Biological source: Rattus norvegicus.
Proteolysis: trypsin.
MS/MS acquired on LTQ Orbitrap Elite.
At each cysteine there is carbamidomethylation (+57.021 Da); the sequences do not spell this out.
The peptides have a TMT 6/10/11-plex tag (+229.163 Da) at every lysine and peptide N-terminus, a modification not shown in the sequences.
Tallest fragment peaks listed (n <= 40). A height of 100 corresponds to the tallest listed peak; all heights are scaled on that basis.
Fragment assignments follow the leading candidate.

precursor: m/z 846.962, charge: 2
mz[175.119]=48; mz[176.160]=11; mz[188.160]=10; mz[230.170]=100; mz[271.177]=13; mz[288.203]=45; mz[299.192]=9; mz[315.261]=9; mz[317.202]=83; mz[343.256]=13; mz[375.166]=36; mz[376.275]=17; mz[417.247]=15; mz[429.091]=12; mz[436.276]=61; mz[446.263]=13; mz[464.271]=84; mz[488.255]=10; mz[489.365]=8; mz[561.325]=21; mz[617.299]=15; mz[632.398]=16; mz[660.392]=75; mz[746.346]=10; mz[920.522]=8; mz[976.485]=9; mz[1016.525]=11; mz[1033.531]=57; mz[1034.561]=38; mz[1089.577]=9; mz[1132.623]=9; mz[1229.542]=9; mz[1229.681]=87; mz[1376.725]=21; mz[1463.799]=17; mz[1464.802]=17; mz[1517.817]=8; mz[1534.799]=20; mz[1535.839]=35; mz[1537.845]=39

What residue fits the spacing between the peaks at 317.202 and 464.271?
A residue mass of 147.068, that of phenylalanine (F), matches the observed gap of 147.069.

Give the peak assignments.
| m/z | ion |
|---|---|
| 175.119 | y1 |
| 288.203 | y2 |
| 417.247 | y3 |
| 1033.531 | y8 |
| 1376.725 | y11 |
| 317.202 | b1 |
| 464.271 | b2 |
| 561.325 | b3 |
| 660.392 | b4 |
| 1034.561 | b7 |
| 271.177 | y2-NH3 |
| 446.263 | b2-H2O |
| 436.276 | a2 |
| 632.398 | a4 |
| 375.166 | int(PYN) |
| 230.170 | cleaved tag |

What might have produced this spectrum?
SFPVPYNLEELR
Match confidence: near certain

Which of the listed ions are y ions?
y1, y2, y3, y8 and y11.

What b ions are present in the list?
b1, b2, b3, b4 and b7.

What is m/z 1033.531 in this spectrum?
m/z 1033.531 is identified as y8, representing the last 8 residues (PYNLEELR), charge 1+.

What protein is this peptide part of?
UDP-glucuronosyltransferase 1A6 (Ugt1a6, P08430), residues 76 to 87; the same sequence is also encoded elsewhere (other genes: 2).